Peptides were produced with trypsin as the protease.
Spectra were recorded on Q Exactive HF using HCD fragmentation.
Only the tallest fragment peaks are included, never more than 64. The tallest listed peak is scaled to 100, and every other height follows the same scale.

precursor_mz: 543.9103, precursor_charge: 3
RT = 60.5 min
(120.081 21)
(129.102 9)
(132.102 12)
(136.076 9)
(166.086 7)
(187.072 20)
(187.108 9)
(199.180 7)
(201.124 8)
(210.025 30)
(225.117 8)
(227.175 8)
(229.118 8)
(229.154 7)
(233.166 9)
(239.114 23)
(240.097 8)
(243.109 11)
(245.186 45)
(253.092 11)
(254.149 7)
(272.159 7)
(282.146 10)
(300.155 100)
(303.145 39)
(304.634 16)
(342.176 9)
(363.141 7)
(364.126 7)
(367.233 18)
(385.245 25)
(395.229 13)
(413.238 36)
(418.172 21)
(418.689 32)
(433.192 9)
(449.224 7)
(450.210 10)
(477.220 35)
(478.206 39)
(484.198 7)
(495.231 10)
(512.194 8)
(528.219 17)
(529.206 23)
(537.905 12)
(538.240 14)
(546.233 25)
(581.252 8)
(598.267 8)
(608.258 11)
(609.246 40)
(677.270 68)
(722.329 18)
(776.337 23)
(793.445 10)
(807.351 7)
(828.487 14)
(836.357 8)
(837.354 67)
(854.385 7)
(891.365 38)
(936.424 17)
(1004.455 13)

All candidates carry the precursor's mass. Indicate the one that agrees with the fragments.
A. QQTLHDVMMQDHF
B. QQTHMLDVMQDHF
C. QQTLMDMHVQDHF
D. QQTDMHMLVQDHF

Option B. Matches among the b and y ions: 6 for A, 10 for B, 4 for C and 4 for D.

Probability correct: 99%
Ions assigned:
120.081	immonium F
166.086	y1
201.124	internal-LD-CO
229.118	internal-LD
239.114	b2-H2O
240.097	b2-NH3
253.092	internal-DH
303.145	y2
304.634	b5-H2O^2
418.172	y3
418.689	b7-H2O^2
478.206	b4-NH3
495.231	b4
512.194	internal-MQDH
528.219	y4-H2O
529.206	y4-NH3
537.905	p-H2O^3
538.240	p-NH3^3
546.233	y4
598.267	b10-NH3^2
608.258	b5-H2O
609.246	b5-NH3
677.270	y5
722.329	b6-NH3
776.337	y6
837.354	b7-NH3
854.385	b7
891.365	y7
936.424	b8-NH3
1004.455	y8